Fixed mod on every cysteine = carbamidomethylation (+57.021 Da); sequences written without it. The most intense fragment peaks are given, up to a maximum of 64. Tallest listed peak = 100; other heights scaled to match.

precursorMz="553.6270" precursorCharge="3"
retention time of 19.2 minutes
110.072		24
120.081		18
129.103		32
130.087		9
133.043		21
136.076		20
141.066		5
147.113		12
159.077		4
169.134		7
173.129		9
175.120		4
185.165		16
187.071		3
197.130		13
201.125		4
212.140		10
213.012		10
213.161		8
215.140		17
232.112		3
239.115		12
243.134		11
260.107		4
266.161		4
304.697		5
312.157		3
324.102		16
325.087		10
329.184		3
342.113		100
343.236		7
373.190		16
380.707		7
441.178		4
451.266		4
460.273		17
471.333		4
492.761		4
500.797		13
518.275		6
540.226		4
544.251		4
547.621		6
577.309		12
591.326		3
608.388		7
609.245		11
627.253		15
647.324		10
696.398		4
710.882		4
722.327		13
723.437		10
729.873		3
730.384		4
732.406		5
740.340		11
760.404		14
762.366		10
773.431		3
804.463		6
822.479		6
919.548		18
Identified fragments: y1 = 147.113, y3 = 343.236, y4 = 471.333, y5 = 608.388, y5++ = 304.697, y7 = 822.479, y8 = 919.548, y8++ = 460.273, y12++ = 710.882, b2 = 239.115, b4 = 540.226, b5 = 627.253, b6 = 740.340, y1-H2O = 129.103, y1-NH3 = 130.087, y7-H2O = 804.463, y8-H2O++ = 451.266, b5-H2O = 609.245, b6-H2O = 722.327, p-H2O+++ = 547.621, PVD internal = 312.157, PVDHK internal = 577.309, Imm-H = 110.072
Proposed peptides:
1) HTWDSLPVDHKPVK (very strong, 99%)
Modified residues: none
Mass error: +0.9 ppm
Explained intensity: 35%
Bonds covered: 9 of 13
Protein match: UPF0462 protein C4orf33 homolog (zgc:77739, Q6P2T7)
Protein's organism: Danio rerio
Stretches of unproven order: H1-T2, W3-D4, V8-D9, P12-V13

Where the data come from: The material is from Danio rerio. Experimental condition: material: gastrointestinal tract. Peptides were produced with trypsin as the protease. Recorded with HCD fragmentation (instrument: Q Exactive HF).